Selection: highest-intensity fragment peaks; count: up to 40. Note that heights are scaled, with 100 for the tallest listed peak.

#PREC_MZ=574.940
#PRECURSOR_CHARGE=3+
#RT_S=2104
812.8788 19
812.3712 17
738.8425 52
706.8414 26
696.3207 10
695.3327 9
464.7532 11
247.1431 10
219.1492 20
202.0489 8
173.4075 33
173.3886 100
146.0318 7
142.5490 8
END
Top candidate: VFSWM(ox)EWPDRPTR - 90%
PTMs: oxidation on M5 | Chemical formula: C79H111N21O21S | Theoretical neutral mass: 1721.7984 Da | Protein match: Type I restriction enzyme EcoKI subunit R (FEAC_25670, A0A0D8FR45) | Location: 45-57 | Taxon: Ferrimicrobium acidiphilum | Precursor neutral mass: 1721.798 Da | Order not fixed by the main ion series: W4-R13
Peak labels: 695.3327 y10(2+), 738.8425 y11(2+) +S, 812.3712 y12(2+) +F, 247.1431 b2 +VF, 706.8414 y11-64(2+), 219.1492 a2, 812.8788 y12(2+) M+1

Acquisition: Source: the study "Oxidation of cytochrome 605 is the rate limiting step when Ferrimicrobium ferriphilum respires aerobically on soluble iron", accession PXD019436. Material from Ferrimicrobium acidiphilum DSM 19497 was analysed. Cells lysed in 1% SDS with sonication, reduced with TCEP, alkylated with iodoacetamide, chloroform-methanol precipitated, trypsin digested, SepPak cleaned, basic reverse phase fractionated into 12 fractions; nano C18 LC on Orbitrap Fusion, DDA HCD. Recorded for this sample: run type: fraction series; strain: DSM 19497; material: cells; fraction: basic reverse phase fraction 04. enzyme=trypsin. Instrument used: Orbitrap Fusion. Fragmentation used: HCD.